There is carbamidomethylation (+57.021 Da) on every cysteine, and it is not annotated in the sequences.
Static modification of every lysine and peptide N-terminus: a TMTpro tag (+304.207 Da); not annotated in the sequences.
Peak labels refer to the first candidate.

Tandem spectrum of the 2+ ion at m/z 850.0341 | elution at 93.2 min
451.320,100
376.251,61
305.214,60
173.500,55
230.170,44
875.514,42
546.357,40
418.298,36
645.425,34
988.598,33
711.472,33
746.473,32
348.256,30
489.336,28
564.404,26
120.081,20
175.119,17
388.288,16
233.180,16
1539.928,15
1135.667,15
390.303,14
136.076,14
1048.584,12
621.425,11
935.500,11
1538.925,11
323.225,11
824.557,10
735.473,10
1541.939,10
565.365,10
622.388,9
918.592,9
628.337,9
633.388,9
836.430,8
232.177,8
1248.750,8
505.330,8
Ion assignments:
| m/z | ion |
|---|---|
| 451.320 | y1 |
| 564.404 | y2 |
| 711.472 | y3 |
| 824.557 | y4 |
| 376.251 | b1 |
| 489.336 | b2 |
| 546.357 | b3 |
| 645.425 | b4 |
| 746.473 | b5 |
| 875.514 | b6 |
| 988.598 | b7 |
| 1135.667 | b8 |
| 1248.750 | b9 |
| 348.256 | a1 |
| 120.081 | imm(F) |
| 305.214 | cleaved tag |
Match: ALGVTEIFIK (0.99)
PTMs: only the fixed ones | Precursor error: -2.4 ppm | Share of listed intensity explained: 60% | Backbone bonds with an ion: 9 of 9 | Order not shown by the fragments: none

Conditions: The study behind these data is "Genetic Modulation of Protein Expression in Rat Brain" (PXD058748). This one is from Rattus norvegicus. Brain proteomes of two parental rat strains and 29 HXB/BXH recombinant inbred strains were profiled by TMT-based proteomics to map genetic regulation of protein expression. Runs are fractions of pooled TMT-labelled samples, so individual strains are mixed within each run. The proteins underwent trypsin digestion. The mass spectrometer used was Orbitrap Fusion, with HCD as the fragmentation method.